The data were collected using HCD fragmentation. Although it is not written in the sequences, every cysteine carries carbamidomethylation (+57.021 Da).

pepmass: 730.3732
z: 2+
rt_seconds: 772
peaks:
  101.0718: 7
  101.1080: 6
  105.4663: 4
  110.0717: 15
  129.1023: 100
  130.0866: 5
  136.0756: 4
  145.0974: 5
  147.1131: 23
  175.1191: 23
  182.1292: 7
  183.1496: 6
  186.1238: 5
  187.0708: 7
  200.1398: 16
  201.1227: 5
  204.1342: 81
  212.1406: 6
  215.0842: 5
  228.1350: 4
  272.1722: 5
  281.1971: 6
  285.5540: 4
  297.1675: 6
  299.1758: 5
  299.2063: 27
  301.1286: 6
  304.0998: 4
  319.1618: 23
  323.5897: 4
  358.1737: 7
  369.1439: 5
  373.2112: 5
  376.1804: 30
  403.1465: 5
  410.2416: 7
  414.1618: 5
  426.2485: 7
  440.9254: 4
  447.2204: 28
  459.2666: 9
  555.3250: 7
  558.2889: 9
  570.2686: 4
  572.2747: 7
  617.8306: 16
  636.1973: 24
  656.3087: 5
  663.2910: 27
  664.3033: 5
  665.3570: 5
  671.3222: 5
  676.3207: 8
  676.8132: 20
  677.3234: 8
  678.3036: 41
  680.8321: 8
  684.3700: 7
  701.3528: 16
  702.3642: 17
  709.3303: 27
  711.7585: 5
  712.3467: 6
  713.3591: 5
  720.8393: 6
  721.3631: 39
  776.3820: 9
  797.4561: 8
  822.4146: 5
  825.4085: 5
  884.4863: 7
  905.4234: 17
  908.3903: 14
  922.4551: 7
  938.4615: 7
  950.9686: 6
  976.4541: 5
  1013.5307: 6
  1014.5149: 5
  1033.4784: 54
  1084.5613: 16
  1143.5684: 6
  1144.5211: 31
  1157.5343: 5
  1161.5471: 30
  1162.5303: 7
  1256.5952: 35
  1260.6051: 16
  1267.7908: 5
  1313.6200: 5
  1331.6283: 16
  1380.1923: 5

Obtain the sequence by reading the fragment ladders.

Precursor m/z 730.3732, charge 2+, neutral mass 1458.732 Da.

Here is the y series, read from the C-terminus and starting from water plus a proton (19.018):
y1 147.1131: +128.0953 = K
y2 204.1342: +57.0211 = G
y3 319.1618: +115.0276 = maybe D
y4 376.1804: +57.0186 = G
y5 447.2204: +71.0400 = A
y7 663.2910: +216.0706 = a gap, perhaps D + T, or E + S
y8 776.3820: +113.0910 = L/I
y9 905.4234: +129.0414 = E
y10 976.4541: +71.0307 = A
y11 1033.4784: +57.0243 = G
y12 1161.5471: +128.0687 = Q
y13 1260.6051: +99.0580 = V
y14 1331.6283: +71.0232 = A
Final y -> MH+: 128.11 = K

Start at 1.007 (a proton) and follow the b series from the N-terminus:
b2 200.1398: +199.1325 = a gap, perhaps A + K
b3 299.2063: +99.0665 = V
b? 555.3250: +256.1187 = maybe Q + Q
b? 684.3700: +129.0450 = E
b? 797.4561: +113.0861 = L/I
b? 884.4863: +87.0302 = S
b? 1013.5307: +129.0444 = E
b? 1084.5613: +71.0306 = A
b? 1256.5952: +172.0339 = a gap, perhaps D + G
b? 1313.6200: +57.0248 = G
Remainder from the last b ion to MH+ minus water: 128.11 = K

These steps get as far as KAVQGAELSEAG(115.0276 Da)GK, leaving the gaps open. L stands for leucine or isoleucine, which have the same mass.

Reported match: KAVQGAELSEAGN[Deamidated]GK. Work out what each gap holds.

N[Deamidated] accounts for the 115.0276 gap (calc. 115.027).
The whole peptide comes to 1458.731 Da, against 1458.732 measured.

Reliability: secure
Peak annotations: 129.1023 is y1-H2O, 204.1342 is y2, 1033.4784 is y11, 721.3631 is precursor-H2O²⁺, 1256.5952 is b13, 1144.5211 is y12-NH3, 376.1804 is y4, 1161.5471 is y12, 447.2204 is y5, 663.2910 is y7, 299.2063 is b3, 147.1131 is y1, 319.1618 is y3, 905.4234 is y9, 200.1398 is b2, 1260.6051 is y13, 1331.6283 is y14, 1084.5613 is b11, 776.3820 is y8, 797.4561 is b8, 101.0718 is Imm-Q, 684.3700 is b7, 884.4863 is b9, 555.3250 is b6, 358.1737 is y4-H2O, 572.2747 is y12-H2O²⁺, 182.1292 is b2-H2O, 410.2416 is b4-NH3, 101.1080 is a1, 281.1971 is b3-H2O, 1013.5307 is b10, 976.4541 is y10, 130.0866 is y1-NH3, 186.1238 is y2-H2O, 1313.6200 is b14, 201.1227 is internal LS, 228.1350 is internal VQ